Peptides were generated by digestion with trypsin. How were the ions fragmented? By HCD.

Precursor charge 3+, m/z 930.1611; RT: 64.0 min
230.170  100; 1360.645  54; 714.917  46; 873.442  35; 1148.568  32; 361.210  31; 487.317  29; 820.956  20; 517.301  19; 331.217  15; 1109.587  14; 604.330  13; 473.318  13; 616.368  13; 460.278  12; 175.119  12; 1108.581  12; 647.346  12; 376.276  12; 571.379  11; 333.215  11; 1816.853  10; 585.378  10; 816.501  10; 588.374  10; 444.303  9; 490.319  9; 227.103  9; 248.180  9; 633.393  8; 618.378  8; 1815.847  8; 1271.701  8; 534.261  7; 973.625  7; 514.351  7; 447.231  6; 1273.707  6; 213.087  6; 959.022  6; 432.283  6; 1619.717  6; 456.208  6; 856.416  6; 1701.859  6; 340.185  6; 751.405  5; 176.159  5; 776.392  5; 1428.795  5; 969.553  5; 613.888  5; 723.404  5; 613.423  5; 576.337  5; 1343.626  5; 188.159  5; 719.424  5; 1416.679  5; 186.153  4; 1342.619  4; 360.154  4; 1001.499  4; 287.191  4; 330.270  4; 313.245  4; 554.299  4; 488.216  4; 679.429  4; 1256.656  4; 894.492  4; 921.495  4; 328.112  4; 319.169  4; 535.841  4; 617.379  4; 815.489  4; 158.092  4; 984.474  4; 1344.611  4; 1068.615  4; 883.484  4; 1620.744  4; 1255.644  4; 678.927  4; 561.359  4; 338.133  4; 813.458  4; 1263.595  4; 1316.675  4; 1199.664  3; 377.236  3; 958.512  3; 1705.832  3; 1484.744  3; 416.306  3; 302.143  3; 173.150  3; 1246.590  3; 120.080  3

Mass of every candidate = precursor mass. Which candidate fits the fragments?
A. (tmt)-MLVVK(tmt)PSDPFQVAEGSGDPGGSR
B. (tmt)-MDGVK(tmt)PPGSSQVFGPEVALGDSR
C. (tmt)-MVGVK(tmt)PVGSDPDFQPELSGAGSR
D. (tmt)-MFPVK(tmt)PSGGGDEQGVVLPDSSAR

C, which is (tmt)-MVGVK(tmt)PVGSDPDFQPELSGAGSR. Matched b and y ions: 4 for A, 2 for B, 26 for C and 2 for D.

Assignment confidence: confident, 99%
Marked peaks: 175.119 y1, 319.169 y3, 447.231 y5, 534.261 y6, 647.346 y7, 776.392 y8, 873.442 y9, 1001.499 y10, 1148.568 y11, 1263.595 y12, 1360.645 y13, 1619.717 y16, 1815.847 y18, 361.210 b1, 460.278 b2, 517.301 b3, 616.368 b4, 973.625 b5, 487.317 b5++, 535.841 b6++, 585.378 b7++, 613.888 b8++, 714.917 b10++, 820.956 b12++, 894.492 b13++, 958.512 b14++, 158.092 y1-NH3, 302.143 y3-NH3, 856.416 y9-NH3, 984.474 y10-NH3, 1343.626 y13-NH3, 1255.644 b21-NH3++, 333.215 a1, 432.283 a2, 588.374 a4, 213.087 int(DP), 227.103 int(PE), 328.112 int(DPD), 340.185 int(PEL), 360.154 int(PDF), 456.208 int(PVGSD), 488.216 int(PDFQ), 514.351 int(GVK(tmt)), 613.423 int(VGVK(tmt)), 120.080 imm F, 230.170 intact tag, 959.022 b14++ iso1, 1816.853 y18 iso1